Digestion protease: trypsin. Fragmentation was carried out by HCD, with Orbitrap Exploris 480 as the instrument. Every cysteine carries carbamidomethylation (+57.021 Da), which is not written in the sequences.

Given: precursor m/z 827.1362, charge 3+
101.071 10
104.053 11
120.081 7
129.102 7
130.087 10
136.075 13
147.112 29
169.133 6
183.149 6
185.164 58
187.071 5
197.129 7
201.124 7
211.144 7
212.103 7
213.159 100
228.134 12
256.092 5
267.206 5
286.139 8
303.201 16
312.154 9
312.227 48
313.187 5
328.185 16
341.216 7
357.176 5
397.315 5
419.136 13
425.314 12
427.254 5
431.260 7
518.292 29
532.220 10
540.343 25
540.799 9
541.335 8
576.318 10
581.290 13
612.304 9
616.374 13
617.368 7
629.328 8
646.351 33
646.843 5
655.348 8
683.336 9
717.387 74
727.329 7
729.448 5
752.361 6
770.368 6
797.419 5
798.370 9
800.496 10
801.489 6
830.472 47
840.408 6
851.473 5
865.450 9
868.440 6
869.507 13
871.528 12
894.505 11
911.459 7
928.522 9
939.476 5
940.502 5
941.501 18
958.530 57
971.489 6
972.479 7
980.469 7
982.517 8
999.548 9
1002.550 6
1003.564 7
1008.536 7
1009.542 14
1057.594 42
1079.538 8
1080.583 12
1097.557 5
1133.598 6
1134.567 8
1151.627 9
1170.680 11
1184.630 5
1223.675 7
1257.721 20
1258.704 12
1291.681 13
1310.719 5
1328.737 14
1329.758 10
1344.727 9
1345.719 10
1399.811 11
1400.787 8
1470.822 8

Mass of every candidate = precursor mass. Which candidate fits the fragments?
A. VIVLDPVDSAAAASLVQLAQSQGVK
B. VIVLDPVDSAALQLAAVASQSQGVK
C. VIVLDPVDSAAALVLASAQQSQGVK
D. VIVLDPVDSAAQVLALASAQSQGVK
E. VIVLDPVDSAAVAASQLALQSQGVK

Answer: A
The b and y ion matches total 20 for A, 14 for B, 16 for C, 15 for D and 15 for E.

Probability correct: 0.90
Annotated peaks: 101.071 immonium Q; 129.102 y1-H2O; 130.087 y1-NH3; 147.112 y1; 169.133 PV-CO internal; 185.164 a2; 197.129 PV internal; 201.124 SL internal; 213.159 b2; 228.134 VQ internal; 303.201 y3; 312.154 DPV internal; 312.227 b3; 313.187 QLA internal; 328.185 VLD internal; 341.216 LVQ internal; 397.315 a4; 425.314 b4; 431.260 y4; 518.292 y5; 540.343 b5; 629.328 y6-NH3; 646.351 y6; 717.387 y7; 830.472 y8; 941.501 y9-NH3; 958.530 y9; 1009.542 b10; 1057.594 y10; 1080.583 b11; 1151.627 b12; 1170.680 y11; 1257.721 y12; 1291.681 b14-H2O; 1328.737 y13; 1470.822 y15
Probable co-eluting peptide: EGVIGATSQQYPLMMAALGVEAIK, 3+, precursor 826.43. Ions: 187.071 b2; 286.139 b3; 729.448 y7; 871.528 y9; 1133.598 y11